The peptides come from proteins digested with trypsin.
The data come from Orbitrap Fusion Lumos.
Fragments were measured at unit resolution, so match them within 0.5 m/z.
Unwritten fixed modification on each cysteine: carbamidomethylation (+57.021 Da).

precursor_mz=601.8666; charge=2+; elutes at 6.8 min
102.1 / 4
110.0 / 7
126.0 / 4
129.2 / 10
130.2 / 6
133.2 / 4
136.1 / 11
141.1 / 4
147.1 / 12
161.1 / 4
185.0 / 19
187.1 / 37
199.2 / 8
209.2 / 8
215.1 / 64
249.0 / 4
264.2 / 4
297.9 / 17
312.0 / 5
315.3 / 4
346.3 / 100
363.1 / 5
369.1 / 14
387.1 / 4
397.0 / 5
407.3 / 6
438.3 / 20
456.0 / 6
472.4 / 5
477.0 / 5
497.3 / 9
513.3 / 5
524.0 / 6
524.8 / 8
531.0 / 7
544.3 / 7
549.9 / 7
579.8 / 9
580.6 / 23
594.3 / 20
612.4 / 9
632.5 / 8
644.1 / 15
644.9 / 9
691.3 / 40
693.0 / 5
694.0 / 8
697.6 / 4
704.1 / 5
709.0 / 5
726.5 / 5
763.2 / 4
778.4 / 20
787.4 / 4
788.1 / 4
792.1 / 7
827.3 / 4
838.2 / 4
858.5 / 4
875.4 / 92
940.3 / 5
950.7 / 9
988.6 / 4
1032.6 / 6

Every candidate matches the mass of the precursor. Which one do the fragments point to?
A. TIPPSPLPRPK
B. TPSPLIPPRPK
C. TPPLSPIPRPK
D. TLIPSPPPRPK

D, that is, TLIPSPPPRPK. b and y ions matched: 5 for A, 5 for B, 3 for C and 11 for D.

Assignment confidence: 0.99
Assigned peaks:
ion	m/z
y1	147.1
a2	187.1
b2	215.1
y5^2	297.9
y6^2	346.3
b4-18	407.3
y8^2	438.3
y4	497.3
y5	594.3
y6	691.3
y7	778.4
y8-17	858.5
y8	875.4
y9	988.6